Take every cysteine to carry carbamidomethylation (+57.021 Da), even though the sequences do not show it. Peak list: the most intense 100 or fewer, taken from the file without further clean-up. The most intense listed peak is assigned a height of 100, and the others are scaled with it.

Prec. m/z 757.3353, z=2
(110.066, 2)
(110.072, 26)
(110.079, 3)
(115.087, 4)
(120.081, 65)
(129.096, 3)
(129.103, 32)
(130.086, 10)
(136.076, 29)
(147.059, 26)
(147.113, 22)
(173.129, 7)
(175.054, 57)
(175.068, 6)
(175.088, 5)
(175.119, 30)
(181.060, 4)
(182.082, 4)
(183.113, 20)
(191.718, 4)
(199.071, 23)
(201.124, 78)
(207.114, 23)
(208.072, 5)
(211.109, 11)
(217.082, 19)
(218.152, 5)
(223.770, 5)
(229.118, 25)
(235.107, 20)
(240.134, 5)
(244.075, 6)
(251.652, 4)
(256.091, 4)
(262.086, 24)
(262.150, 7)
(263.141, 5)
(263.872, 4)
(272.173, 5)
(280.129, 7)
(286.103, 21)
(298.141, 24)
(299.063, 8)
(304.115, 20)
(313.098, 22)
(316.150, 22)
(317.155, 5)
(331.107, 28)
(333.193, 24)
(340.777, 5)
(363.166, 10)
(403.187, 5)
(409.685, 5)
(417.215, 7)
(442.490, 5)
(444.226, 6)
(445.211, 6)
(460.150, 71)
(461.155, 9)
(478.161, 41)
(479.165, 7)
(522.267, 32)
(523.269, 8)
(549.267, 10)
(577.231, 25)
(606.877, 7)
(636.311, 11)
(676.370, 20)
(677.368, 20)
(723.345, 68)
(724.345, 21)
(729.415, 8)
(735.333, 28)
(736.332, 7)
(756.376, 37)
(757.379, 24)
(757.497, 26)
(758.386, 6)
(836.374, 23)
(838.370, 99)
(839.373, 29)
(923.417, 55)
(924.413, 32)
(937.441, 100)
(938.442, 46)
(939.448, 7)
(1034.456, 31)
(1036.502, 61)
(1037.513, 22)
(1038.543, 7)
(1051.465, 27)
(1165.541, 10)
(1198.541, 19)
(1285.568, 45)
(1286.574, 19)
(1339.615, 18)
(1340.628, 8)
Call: [Carbamyl]-MSSEVVDSNPYSR [0.99]
Elemental formula: C61H96N18O25S
Precursor error: +3.0 ppm
Source protein: Ubiquitin-like modifier-activating enzyme 5 (UBA5, Q9GZZ9)
Protein positions: 43-55
Order not fixed by the main ion series: P10-Y11
Peaks accounted for: 175.119 y1, 262.150 y2, 522.267 y4, 636.311 y5, 723.345 y6, 838.370 y7, 937.441 y8, 1036.502 y9, 1165.541 y10, 1339.615 y12, 175.054 b1, 262.086 b2, 478.161 b4, 577.231 b5, 244.075 b2-H2O, 331.107 b3-H2O, 460.150 b4-H2O, 147.059 a1, 199.071 SE-H2O internal, 201.124 EV-CO internal, 211.109 EV-H2O internal, 217.082 SE internal, 229.118 EV internal, 286.103 SSE-H2O internal, 298.141 SEV-H2O internal, 304.115 SSE internal, 316.150 SEV internal, 136.076 Y immonium, 317.155 SEV internal isotope, 461.155 b4-H2O isotope, 479.165 b4 isotope, 523.269 y4 isotope, 724.345 y6 isotope, 839.373 y7 isotope, 938.442 y8 isotope, 939.448 y8 2nd isotope, 1037.513 y9 isotope, 1340.628 y12 isotope

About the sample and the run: Organism of origin: Homo sapiens. Sample details: strain: HEK293T; material: cells; method: Q Exactive, data-dependent MS/MS. The digestion used trypsin. Precursors were fragmented using HCD.